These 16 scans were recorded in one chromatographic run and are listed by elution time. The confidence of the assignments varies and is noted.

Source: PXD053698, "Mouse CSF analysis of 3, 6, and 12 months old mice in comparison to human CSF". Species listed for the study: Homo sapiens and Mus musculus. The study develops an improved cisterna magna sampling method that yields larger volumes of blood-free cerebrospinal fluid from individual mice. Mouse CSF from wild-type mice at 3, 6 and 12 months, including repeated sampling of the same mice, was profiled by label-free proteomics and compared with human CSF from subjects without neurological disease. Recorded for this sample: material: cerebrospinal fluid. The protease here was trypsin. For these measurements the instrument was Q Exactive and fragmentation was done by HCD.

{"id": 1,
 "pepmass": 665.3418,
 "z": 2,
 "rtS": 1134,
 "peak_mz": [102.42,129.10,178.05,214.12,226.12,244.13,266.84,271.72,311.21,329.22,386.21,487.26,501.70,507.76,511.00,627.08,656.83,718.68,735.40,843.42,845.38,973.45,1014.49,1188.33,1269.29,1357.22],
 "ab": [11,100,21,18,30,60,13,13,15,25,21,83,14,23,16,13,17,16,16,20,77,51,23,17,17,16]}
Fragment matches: a2 = 129.10, b3-H2O = 226.12, b3 = 244.13, internal-SLK-H2O = 311.21, internal-SLK = 329.22, y3 = 386.21, y4 = 487.26, parent-NH3++ = 656.83, b8 = 843.42, y7 = 845.38
Matches: {"VGSLKNEDTPNR": 0.90}
Cleavages seen: 4 of 11

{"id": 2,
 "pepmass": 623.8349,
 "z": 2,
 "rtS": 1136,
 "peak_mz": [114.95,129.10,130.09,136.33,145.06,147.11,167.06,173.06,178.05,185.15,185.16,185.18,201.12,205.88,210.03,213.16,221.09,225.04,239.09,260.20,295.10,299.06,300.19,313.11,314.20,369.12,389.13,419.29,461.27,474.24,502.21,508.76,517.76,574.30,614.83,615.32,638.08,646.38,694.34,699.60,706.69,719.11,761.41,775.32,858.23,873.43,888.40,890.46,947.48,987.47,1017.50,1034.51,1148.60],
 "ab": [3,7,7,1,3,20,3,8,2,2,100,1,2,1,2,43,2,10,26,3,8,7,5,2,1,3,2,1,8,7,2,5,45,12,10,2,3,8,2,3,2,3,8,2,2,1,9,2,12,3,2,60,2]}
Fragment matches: y1-H2O = 129.10, y1-NH3 = 130.09, internal-SG = 145.06, y1 = 147.11, a2 = 185.16, internal-LS = 201.12, b2 = 213.16, y2 = 260.20, b3 = 300.19, internal-SGED = 389.13, y4 = 461.27, y8++ = 474.24, y9-H2O++ = 508.76, y9++ = 517.76, y10++ = 574.30, parent-H2O++ = 614.83, parent-NH3++ = 615.32, y5 = 646.38, y6 = 761.41, b8 = 873.43, y7 = 890.46, y8 = 947.48, b9 = 987.47, y9-NH3 = 1017.50, y9 = 1034.51
Matches: {"VLSGEDK(cam)SNIK": 0.75}

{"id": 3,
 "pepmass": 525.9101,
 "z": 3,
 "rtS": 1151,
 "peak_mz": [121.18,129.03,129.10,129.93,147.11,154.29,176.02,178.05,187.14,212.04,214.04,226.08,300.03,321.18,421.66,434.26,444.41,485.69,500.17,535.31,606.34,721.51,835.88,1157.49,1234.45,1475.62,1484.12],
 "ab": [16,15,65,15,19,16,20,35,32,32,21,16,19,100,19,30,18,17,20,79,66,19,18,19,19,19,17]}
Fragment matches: y1-H2O = 129.10, y1 = 147.11, y3 = 321.18, b6++ = 421.66, y4 = 434.26, b7++ = 485.69, y5 = 535.31, y6 = 606.34
Matches: {"KYM(ox)C(cam)ENQATISSK": 0.99}
Cleavages seen: 6 of 12

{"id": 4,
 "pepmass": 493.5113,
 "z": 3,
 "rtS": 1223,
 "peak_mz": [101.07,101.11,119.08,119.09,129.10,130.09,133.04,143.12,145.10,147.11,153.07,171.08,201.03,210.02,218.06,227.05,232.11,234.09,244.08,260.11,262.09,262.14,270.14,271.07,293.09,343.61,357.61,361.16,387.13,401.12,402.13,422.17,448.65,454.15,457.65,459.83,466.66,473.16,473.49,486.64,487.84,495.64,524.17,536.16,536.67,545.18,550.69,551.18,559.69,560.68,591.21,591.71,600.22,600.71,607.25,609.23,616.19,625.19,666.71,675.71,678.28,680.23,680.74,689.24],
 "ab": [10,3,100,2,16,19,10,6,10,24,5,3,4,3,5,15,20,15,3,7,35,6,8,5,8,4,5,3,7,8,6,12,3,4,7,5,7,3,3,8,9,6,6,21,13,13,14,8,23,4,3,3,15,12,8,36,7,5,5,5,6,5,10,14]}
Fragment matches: no ion series assigned
Matches: unidentified

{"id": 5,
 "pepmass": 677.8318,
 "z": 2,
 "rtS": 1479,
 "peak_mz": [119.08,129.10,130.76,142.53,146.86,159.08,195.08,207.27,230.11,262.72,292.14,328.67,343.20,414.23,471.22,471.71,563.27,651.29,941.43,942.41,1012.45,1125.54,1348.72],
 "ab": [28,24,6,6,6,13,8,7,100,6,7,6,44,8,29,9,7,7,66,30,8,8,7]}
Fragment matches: b2 = 230.11, internal-PH(cam) = 292.14, b3 = 343.20, b4 = 414.23, y7++ = 471.22, y9++ = 563.27, y7 = 941.43, y8 = 1012.45, y9 = 1125.54
Matches: {"TQLAPH(cam)SEQMR": 0.20, "TQLAPHSE(cam)QMR": 0.15}

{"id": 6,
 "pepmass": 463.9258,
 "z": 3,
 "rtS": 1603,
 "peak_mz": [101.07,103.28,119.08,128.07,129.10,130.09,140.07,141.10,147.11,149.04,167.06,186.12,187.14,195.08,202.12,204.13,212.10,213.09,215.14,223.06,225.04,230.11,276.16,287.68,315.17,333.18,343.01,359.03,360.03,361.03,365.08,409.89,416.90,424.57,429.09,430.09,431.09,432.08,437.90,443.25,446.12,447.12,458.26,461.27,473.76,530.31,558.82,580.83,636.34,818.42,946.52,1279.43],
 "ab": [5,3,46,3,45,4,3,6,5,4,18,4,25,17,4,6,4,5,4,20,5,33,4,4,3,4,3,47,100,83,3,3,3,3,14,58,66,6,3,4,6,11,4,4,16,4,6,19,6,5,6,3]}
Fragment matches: immonium Q = 101.07, y1-H2O = 129.10, y1-NH3 = 130.09, y1 = 147.11, a2 = 202.12, b2-H2O = 212.10, b2-NH3 = 213.09, b2 = 230.11, y4++ = 287.68, y2-H2O = 315.17, y2 = 333.18, y3 = 461.27, y7++ = 473.76, y8++ = 530.31, y9++ = 580.83, y10-NH3++ = 636.34, y6 = 818.42, y7 = 946.52
Matches: {"TQTLKDELKE(cam)K": 0.70}

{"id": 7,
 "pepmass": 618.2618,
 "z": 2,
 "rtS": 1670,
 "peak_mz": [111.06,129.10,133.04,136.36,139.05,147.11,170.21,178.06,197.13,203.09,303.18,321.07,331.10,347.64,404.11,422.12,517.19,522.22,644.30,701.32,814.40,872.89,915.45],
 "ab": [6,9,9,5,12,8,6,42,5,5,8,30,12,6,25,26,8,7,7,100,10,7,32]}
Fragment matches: a1 = 133.04, y2 = 303.18, b2 = 321.07, b3-H2O = 404.11, b3 = 422.12, b4-H2O = 517.19, y5 = 701.32, y6 = 814.40, y7 = 915.45
Matches: {"C(cam)C(cam)TLPE(cam)DQR": 0.50, "C(cam)C(cam)TLPED(cam)QR": 0.25}

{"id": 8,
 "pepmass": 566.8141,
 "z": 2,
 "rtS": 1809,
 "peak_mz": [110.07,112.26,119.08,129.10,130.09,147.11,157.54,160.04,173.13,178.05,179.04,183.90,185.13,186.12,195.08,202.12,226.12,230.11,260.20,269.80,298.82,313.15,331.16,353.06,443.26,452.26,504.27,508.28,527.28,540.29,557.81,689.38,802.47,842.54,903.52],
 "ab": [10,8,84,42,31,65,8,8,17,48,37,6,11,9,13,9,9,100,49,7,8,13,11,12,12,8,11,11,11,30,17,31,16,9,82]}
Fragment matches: y1-H2O = 129.10, y1-NH3 = 130.09, y1 = 147.11, a2 = 202.12, b2 = 230.11, y2 = 260.20, b3-H2O = 313.15, b3 = 331.16, y7-H2O++ = 443.26, y7++ = 452.26, y4 = 504.27, parent-H2O++ = 557.81, y5 = 689.38, y6 = 802.47, y7 = 903.52
Matches: {"TQTLK(cam)DELK": 0.65, "TQTLKDE(cam)LK": 0.05}

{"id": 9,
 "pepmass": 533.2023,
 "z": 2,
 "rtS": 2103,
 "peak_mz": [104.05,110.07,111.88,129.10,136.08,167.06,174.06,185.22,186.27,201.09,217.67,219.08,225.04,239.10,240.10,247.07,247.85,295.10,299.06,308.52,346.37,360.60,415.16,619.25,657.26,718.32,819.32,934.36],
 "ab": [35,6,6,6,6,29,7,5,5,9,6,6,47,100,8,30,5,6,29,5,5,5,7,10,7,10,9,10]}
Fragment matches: immonium M = 104.05, immonium H = 110.07, a2 = 219.08, b2 = 247.07, y4 = 415.16, y6 = 619.25, y8 = 819.32, y9 = 934.36
Matches: {"MDAEFGHDSG": 0.85}
Cleavages seen: 4 of 9

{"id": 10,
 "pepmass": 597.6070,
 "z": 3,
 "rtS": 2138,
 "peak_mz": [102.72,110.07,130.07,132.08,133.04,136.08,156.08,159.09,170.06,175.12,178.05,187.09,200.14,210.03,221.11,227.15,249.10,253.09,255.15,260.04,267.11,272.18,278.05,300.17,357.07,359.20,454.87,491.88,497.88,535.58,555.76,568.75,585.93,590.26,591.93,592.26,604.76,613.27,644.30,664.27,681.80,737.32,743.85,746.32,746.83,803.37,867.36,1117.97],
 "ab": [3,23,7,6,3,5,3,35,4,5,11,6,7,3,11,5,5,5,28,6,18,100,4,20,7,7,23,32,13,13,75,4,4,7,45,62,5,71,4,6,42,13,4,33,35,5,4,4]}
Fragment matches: immonium H = 110.07, immonium C(cam) = 133.04, immonium Y = 136.08, immonium W = 159.09, y1 = 175.12, internal-EH-H2O = 249.10, internal-HN(deam) = 253.09, internal-EH = 267.11, a2 = 272.18, b2 = 300.17, y3 = 359.20, y11+++ = 454.87, y12+++ = 497.88, y13+++ = 535.58, y9++ = 555.76, parent-NH3+++ = 591.93, parent-NH3+++ 13C = 592.26, y10-NH3++ = 604.76, y10++ = 613.27, b5-NH3 = 664.27, y11++ = 681.80, y12-H2O++ = 737.32, y12++ = 746.32, y12++ 13C = 746.83
Matches: {"WIEHN(deam)GYC(cam)QSRPSR": 0.90}
Cleavages seen: 7 of 13

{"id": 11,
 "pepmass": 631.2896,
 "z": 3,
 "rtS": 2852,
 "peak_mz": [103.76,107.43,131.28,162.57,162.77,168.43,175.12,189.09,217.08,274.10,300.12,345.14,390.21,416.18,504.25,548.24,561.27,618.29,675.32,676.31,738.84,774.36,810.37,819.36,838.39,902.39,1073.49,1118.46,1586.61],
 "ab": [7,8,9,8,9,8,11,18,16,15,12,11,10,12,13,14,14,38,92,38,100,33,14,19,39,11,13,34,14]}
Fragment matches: y1 = 175.12, a2 = 189.09, b2 = 217.08, b3 = 274.10, b4 = 345.14, y3 = 390.21, b5 = 416.18, y5 = 504.25, y12++ = 548.24, y6 = 561.27, y7 = 618.29, y8 = 675.32, y16++ = 738.84, y17++ = 774.36, y19++ = 838.39, b12 = 1118.46
Matches: {"TDGAAPNVAPSDVGGGGGTNR + a sodium ion in place of a proton (+21.982 Da) (site open)": 0.90}

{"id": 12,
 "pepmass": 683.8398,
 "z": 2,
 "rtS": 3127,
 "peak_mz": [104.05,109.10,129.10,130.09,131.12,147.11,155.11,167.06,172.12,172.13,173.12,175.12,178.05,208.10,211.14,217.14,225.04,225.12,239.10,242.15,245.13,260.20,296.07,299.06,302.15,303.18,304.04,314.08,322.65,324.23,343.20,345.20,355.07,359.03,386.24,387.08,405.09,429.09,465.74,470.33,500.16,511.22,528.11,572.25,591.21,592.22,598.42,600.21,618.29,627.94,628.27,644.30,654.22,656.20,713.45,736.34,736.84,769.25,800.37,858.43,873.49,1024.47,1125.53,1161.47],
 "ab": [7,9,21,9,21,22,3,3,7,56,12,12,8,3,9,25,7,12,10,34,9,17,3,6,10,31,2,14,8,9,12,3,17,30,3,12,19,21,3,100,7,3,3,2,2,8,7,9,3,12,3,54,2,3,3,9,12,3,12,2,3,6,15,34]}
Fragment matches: y1-H2O = 129.10, y1-NH3 = 130.09, y1 = 147.11, b2-NH3 = 225.12, b2 = 242.15, y2 = 260.20, internal-PLL = 324.23, b3 = 343.20, y4 = 470.33, internal-TC(triox)C(cam)D = 528.11, y5 = 598.42, y10-H2O++ = 618.29, b5 = 654.22, y6 = 713.45, b6 = 769.25, y7 = 873.49, y8 = 1024.47, y9 = 1125.53
Matches: {"LQTC(triox)C(cam)DKPLLK": 0.90}
Cleavages seen: 8 of 10

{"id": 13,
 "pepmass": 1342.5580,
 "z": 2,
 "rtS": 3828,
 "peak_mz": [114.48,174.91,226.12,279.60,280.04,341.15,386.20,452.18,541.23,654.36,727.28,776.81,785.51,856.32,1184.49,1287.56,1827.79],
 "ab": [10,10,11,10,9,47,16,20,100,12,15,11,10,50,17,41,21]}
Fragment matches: internal-PGA = 226.12, internal-PGAD = 341.15, y3-H2O = 386.20, b5-H2O = 452.18, b6 = 541.23, b8 = 727.28, b9 = 856.32, y24++ = 1184.49, y12 = 1287.56, y18 = 1827.79
Matches: {"DAEPGADAEPGADAEPGADDAEEVEQK isolated at M+1": 0.60}

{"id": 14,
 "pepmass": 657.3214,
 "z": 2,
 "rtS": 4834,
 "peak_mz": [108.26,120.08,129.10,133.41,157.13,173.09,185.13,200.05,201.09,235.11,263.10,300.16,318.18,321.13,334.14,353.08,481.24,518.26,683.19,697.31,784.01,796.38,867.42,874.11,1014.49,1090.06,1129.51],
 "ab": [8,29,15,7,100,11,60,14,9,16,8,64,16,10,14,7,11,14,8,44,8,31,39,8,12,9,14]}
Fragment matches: no ion series assigned
Matches: unknown

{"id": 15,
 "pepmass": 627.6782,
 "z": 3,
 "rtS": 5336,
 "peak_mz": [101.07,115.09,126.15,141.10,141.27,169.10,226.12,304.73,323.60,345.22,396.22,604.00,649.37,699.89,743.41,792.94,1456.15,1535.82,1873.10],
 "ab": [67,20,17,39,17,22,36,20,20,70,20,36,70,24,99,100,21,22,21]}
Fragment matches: immonium Q = 101.07, a2 = 141.10, b2 = 169.10, internal-PQ = 226.12, y3 = 345.22, b4 = 396.22, y17+++ = 604.00, y12++ = 649.37, y13++ = 699.89, y14++ = 743.41, y15++ = 792.94
Matches: {"APQVSTPTLVEAARN(deam)LGR": 0.80}

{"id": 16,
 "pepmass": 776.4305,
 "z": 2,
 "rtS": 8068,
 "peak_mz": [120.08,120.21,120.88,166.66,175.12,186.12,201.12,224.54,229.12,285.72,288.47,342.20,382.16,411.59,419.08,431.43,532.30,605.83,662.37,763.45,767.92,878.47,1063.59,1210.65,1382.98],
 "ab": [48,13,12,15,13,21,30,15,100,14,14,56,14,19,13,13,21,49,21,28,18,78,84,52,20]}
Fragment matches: immonium F = 120.08, y1 = 175.12, a2 = 201.12, b2 = 229.12, b3 = 342.20, y9++ = 532.30, y10++ = 605.83, y11++ = 662.37, y7 = 763.45, parent-NH3++ = 767.92, y8 = 878.47, y9 = 1063.59, y10 = 1210.65
Matches: {"DLLFK(cam)DSAFGLLR": 0.75}